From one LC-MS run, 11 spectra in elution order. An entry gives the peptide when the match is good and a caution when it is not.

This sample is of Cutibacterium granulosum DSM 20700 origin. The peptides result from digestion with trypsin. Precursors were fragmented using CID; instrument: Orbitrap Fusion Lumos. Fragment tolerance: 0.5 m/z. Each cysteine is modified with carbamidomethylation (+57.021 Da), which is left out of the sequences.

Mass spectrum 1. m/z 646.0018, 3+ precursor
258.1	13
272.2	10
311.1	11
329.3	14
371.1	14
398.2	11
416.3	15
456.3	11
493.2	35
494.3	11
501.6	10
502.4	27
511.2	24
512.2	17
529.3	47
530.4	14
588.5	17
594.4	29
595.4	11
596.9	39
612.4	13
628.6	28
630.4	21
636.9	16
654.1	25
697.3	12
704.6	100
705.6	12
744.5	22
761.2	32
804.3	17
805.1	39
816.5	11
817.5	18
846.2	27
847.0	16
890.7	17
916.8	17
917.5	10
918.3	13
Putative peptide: GVTASLTNPGGIGTN(deam)HSVPR (good, 85%)
Error: +1.3 ppm; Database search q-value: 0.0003
Interpreted peaks: 272.2 [y2 +PR]; 371.1 [y3 +V]; 595.4 [y5 +HS]; 596.9 [y12++]; 654.1 [y13++ +N]; 704.6 [y14++ +T]; 761.2 [y15++ +L]; 804.3 [y16++ +S]; 890.7 [y18++ +TA]; 258.1 [b3 +GVT]; 329.3 [b4 +A]; 416.3 [b5 +S]; 529.3 [b6 +L]; 630.4 [b7 +T]; 744.5 [b8 +N]; 612.4 [b7-H2O]; 530.4 [b6 M+1]

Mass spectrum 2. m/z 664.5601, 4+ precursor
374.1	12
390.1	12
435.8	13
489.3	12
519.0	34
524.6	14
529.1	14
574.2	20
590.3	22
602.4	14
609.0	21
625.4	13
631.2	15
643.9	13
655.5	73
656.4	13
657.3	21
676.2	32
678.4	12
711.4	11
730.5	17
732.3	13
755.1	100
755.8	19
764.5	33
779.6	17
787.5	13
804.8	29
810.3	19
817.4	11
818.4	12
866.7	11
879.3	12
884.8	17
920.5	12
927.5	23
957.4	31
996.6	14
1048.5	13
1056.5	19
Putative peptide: RN(deam)DDEWACVSAWQTRPDGVHVR (fair, 75%); or R(cit)NDDEWACVSAWQTRPDGVHVR (speculative, 5%)
The fragments leave the site open.
Interpreted peaks, assuming the first: 779.6 [y7]; 519.0 [y9++ +TR]; 676.2 [y11++ +WQ]; 711.4 [y12++ +A]; 755.1 [y13++ +S]; 804.8 [y14++ +V]; 884.8 [y15++ +C]; 590.3 [y15+++]; 631.2 [b5]; 817.4 [b6 +W]; 1048.5 [b8 +AC]; 524.6 [b8++]; 574.2 [b9++ +V]; 810.3 [b13++]

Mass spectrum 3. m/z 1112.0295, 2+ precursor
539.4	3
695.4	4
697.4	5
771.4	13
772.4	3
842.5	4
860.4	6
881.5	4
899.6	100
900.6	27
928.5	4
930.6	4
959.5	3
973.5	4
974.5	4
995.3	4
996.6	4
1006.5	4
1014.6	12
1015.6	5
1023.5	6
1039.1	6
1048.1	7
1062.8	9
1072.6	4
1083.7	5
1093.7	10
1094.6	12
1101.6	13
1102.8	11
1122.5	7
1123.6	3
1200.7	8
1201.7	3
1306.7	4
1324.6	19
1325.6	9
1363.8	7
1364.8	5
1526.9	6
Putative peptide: YAEFGEYYVSN(deam)GFGVVHRK (firm, 99%)
Error: +0.5 ppm; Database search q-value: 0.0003
Interpreted peaks: 539.4 [y4]; 695.4 [y6 +GV]; 899.6 [y8 +GF]; 1014.6 [y9 +N(deam)]; 1101.6 [y10 +S]; 1200.7 [y11 +V]; 1363.8 [y12 +Y]; 1526.9 [y13 +Y]; 930.6 [y16++ +FGE]; 697.4 [b6]; 860.4 [b7 +Y]; 1023.5 [b8 +Y]; 1122.5 [b9 +V]; 1324.6 [b11 +SN(deam)]; 881.5 [y8-H2O]; 996.6 [y9-H2O]; 1083.7 [y10-H2O]; 1306.7 [b11-H2O]; 1094.6 [a9]; 900.6 [y8 M+1]; 1015.6 [y9 M+1]; 1102.8 [y10 M+1]; 1123.6 [b9 M+1]; 1201.7 [y11 M+1]; 1325.6 [b11 M+1]; 1364.8 [y12 M+1]

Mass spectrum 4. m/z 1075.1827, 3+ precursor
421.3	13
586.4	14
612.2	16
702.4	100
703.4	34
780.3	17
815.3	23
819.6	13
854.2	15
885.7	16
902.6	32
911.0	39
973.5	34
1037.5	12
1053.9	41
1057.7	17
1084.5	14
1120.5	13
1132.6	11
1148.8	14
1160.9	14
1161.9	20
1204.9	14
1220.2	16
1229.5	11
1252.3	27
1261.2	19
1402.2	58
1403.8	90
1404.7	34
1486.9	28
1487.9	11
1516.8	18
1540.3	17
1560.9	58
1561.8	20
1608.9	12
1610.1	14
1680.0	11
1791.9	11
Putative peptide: HLGLPDSVTVCHDIAGM(ox)GN(deam)TSAASIPIAMDR (tentative, 40%); or HLGLPDSVTVCHDIAGM(ox)GNTSAASIPIAMDR via the M+1 peak (speculative, 10%)
Deamidation and a 13C precursor both add about 1 Da.
Interpreted peaks, assuming the first: 702.4 [y6]; 815.3 [y7 +I]; 902.6 [y8 +S]; 973.5 [y9 +A]; 1608.9 [y16]; 1680.0 [y17 +A]; 819.6 [b8]; 1161.9 [b23++]; 1204.9 [b24++ +S]; 1403.8 [a13]; 421.3 [y3 or b4]; 1402.2 [y27++ or b28++]; 703.4 [y6 M+1]; 1610.1 [y16 M+1]

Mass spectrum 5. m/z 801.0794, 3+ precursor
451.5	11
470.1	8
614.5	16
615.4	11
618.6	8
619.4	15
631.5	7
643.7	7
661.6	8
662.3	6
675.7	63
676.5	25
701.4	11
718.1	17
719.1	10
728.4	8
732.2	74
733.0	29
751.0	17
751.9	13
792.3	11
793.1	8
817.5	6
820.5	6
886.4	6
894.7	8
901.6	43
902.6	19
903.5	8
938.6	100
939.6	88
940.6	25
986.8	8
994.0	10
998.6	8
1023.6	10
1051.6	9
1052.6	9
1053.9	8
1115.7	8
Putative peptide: RGDWNWAHVN(deam)LIPLNPTPGSR (tentative, 45%); or RGDWN(deam)WAHVNLIPLNPTPGSR (speculative, 30%)
The fragments leave the site open.
Interpreted peaks, assuming the first: 614.5 [y6]; 728.4 [y7 +N]; 938.6 [y9 +PL]; 470.1 [y9++]; 1051.6 [y10 +I]; 886.4 [b7]; 1023.6 [b8 +H]; 619.4 [b10++ +VN(deam)]; 675.7 [b11++ +L]; 732.2 [b12++ +I]; 894.7 [b15++ +PLN]; 994.0 [b17++ +PT]; 631.5 [y12-H2O++]

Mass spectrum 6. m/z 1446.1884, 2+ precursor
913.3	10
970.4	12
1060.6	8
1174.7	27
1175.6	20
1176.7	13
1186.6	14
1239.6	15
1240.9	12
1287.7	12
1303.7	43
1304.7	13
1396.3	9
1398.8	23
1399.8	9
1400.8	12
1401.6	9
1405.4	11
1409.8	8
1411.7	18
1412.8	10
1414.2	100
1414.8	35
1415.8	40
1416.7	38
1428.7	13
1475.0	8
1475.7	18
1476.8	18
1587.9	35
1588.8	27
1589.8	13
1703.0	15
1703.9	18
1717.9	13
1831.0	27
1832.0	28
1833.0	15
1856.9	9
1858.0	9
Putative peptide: VM(ox)SADDAAGLIKDGDQIGFGGFTGSGYPK via the M+1 peak (tentative, 60%); or VM(ox)SADDAAGLIKDGDQ(deam)IGFGGFTGSGYPK (speculative, 30%)
Deamidation and a 13C precursor both add about 1 Da.
Interpreted peaks, assuming the first: 970.4 [y10]; 1174.7 [y12 +GF]; 1287.7 [y13 +I]; 1415.8 [y14 +Q]; 1587.9 [y16 +GD]; 1703.0 [y17 +D]; 1831.0 [y18 +K]; 1396.3 [y28++]; 1060.6 [b11]; 1303.7 [b13 +KD]; 1475.7 [b15 +GD]; 1398.8 [y14-NH3]; 1175.6 [y12 M+1]; 1304.7 [b13 M+1]; 1399.8 [y14-NH3 M+1]; 1416.7 [y14 M+1]; 1476.8 [b15 M+1]; 1588.8 [y16 M+1]; 1703.9 [y17 M+1]; 1832.0 [y18 M+1]

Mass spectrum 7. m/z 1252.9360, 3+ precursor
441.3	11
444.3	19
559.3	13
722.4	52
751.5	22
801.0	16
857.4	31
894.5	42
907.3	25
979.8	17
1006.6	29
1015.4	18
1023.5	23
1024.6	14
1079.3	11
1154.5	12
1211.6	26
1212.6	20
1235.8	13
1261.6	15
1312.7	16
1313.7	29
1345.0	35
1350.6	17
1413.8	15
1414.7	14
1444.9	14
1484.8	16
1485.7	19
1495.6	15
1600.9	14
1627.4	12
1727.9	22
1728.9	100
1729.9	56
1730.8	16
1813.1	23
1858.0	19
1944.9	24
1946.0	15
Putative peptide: TLDEYFPNKVHQQIVSEPFATTGMEGN(deam)YDVVAR (firm, 98%)
Error: +2.2 ppm; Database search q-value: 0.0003
Interpreted peaks: 444.3 [y4]; 559.3 [y5 +D]; 722.4 [y6 +Y]; 894.5 [y8 +GN(deam)]; 1023.5 [y9 +E]; 1154.5 [y10 +M]; 1211.6 [y11 +G]; 1312.7 [y12 +T]; 1413.8 [y13 +T]; 1484.8 [y14 +A]; 1728.9 [y16 +PF]; 1858.0 [y17 +E]; 1944.9 [y18 +S]; 1079.3 [y20++ +IV]; 1600.9 [b13]; 801.0 [b13++]; 857.4 [b14++ +I]; 1813.1 [b15 +V]; 907.3 [b15++]; 1015.4 [b17++ +SE]; 441.3 [b4-H2O]; 1444.9 [a12]; 1024.6 [y9 M+1]; 1212.6 [y11 M+1]; 1414.7 [y13 M+1]; 1729.9 [y16 M+1]; 1946.0 [y18 M+1]

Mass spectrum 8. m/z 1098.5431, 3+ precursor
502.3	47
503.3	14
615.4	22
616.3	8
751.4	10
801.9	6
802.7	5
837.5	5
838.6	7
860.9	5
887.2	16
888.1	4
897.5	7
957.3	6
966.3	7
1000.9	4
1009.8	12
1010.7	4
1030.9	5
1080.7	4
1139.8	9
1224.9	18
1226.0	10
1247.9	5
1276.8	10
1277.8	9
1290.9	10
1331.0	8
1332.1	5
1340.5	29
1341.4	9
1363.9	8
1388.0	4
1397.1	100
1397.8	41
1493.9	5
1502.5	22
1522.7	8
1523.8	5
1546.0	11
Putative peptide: TQHPTADGGTITHDGLAVSASPYGSASVLPISW (good, 90%)
Error: +2.3 ppm; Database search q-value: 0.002
Interpreted peaks: 502.3 [y4]; 615.4 [y5 +L]; 1276.8 [y12]; 1363.9 [y13 +S]; 751.4 [b7]; 887.2 [b18++]; 1009.8 [b21++ +SAS]; 1139.8 [b23++ +PY]; 1290.9 [b27++]; 1340.5 [b28++ +V]; 1397.1 [b29++ +L]; 503.3 [y4 M+1]; 616.3 [y5 M+1]; 1277.8 [y12 M+1]

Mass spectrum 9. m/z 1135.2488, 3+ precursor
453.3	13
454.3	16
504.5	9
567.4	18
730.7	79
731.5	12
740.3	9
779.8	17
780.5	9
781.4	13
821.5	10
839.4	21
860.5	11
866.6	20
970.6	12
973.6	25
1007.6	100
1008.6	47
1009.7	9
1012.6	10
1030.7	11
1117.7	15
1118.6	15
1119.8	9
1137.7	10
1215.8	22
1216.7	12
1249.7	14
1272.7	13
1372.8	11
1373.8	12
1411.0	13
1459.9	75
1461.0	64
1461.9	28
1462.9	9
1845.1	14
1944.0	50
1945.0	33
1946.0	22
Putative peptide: IVDQQFELGDQ(deam)VCAAGLVPILEPEVDIHAAR (fair, 65%); or IVDQQFELGDQVCAAGLVPILEPEVDIHAAR via the M+1 peak (speculative, 10%)
Deamidation and a 13C precursor both add about 1 Da.
Interpreted peaks, assuming the first: 454.3 [y4]; 567.4 [y5 +I]; 781.4 [y7 +VD]; 1007.6 [y9 +PE]; 504.5 [y9++]; 1249.7 [y11 +LE]; 1459.9 [y13 +PI]; 730.7 [y13++]; 1272.7 [y24++]; 1411.0 [y26++ +FE]; 860.5 [b7]; 973.6 [b8 +L]; 1030.7 [b9 +G]; 1373.8 [b12 +DQ(deam)V]; 1117.7 [a10]; 1012.6 [b9-H2O or b19-H2O++]; 1008.6 [y9 M+1]; 1461.0 [y13 M+1]

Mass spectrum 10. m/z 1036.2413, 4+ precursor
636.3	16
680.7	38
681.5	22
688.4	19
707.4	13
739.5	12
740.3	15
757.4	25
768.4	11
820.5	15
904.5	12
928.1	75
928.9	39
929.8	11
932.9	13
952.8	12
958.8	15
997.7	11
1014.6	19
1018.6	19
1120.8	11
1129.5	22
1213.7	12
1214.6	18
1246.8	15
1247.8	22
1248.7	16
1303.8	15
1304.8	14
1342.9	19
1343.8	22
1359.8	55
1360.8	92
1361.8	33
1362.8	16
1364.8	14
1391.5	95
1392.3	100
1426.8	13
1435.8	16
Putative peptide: TLVN(deam)TNIFQSQIPGGMLSNMESQLEAQGAGDRMDEVMK via the M+1 peak (speculative, 25%); or TLVN(deam)TNIFQSQIPGGMLSN(deam)MESQLEAQGAGDRMDEVMK (speculative, 10%); or TLVNTN(deam)IFQSQIPGGMLSN(deam)MESQLEAQGAGDRMDEVMK (speculative, 10%)
Interpreted peaks, assuming the first: 997.7 [y18++]; 1391.5 [y26++]; 928.1 [y26+++]; 757.4 [b7]; 904.5 [b8 +F]; 1247.8 [b11 +QSQ]; 1360.8 [b12 +I]; 1246.8 [b23++]; 739.5 [b7-H2O]; 1014.6 [b9-H2O]; 1343.8 [b12-NH3]; 1342.9 [y25++ or b12-H2O]; 1248.7 [b11 M+1]; 1361.8 [b12 M+1]

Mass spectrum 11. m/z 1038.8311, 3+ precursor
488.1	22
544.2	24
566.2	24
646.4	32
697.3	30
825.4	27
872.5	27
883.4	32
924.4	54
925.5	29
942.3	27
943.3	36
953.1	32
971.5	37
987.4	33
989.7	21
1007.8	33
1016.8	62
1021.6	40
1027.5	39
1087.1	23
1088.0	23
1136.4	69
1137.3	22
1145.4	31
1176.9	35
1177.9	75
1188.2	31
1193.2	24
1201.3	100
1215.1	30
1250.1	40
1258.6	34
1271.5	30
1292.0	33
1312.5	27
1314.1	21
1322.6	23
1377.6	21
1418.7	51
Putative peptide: GETGQQLEVACSQALQAQIDAGN(deam)VTMHTR (tentative, 55%); or GETGQQLEVACSQALQ(deam)AQIDAGNVTMHTR (speculative, 10%); or GETGQQLEVACSQALQAQ(deam)IDAGNVTMHTR (speculative, 10%); or GETGQQLEVACSQ(deam)ALQAQIDAGNVTMHTR (speculative, 10%)
The fragments leave the site open.
Interpreted peaks, assuming the first: 544.2 [y4]; 987.4 [y9]; 971.5 [y18++]; 1087.1 [y20++ +AC]; 1136.4 [y21++ +V]; 1201.3 [y22++ +E]; 943.3 [y26+++]; 942.3 [b9]; 825.4 [b8-H2O]; 924.4 [y25+++ or b9-H2O]